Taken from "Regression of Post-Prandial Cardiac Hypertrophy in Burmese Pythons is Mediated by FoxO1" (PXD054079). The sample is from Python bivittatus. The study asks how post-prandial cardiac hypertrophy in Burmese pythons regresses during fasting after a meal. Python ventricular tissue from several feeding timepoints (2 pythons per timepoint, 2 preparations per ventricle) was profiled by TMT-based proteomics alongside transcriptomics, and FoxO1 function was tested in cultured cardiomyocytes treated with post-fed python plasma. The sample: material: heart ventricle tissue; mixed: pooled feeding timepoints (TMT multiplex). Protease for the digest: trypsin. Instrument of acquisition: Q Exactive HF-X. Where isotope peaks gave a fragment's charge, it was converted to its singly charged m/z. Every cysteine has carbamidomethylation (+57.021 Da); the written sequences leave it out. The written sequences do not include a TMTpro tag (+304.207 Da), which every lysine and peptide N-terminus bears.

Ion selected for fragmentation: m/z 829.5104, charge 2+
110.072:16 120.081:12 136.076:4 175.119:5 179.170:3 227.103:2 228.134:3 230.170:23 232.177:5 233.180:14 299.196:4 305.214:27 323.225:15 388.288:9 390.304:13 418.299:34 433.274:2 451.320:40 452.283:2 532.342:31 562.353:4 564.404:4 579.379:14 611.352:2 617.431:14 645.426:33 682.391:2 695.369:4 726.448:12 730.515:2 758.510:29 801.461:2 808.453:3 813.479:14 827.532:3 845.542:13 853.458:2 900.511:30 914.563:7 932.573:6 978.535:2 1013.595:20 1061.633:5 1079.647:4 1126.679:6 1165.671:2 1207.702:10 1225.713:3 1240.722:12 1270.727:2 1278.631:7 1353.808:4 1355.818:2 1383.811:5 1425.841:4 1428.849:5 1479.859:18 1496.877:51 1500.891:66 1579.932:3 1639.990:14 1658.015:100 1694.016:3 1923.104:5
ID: LNILSSFQK 0.99
Calculated mass: 1657.0060 Da
Precursor mass error: +0.2 ppm
Matched intensity: 61%
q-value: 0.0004
Source protein: Endoplasmic reticulum resident protein 29 (ERP29, A0A9F5IU68)
Residues: 267-275
Stretches of unproven order: none
Peak assignments:
120.081: imm F
228.134: internal NI
305.214: cleaved tag
390.304: a1+
418.299: b1+
451.320: y1+
532.342: b2+
562.353: y2-NH3+
579.379: y2+
617.431: a3+
645.426: b3+
726.448: y3+
730.515: a4+
758.510: b4+
813.479: y4+
827.532: b5-H2O+
845.542: b5+
900.511: y5+
914.563: b6-H2O+
932.573: b6+
1013.595: y6+
1061.633: b7-H2O+
1079.647: b7+
1126.679: y7+
1207.702: b8+
1240.722: y8+
1658.015: precursor+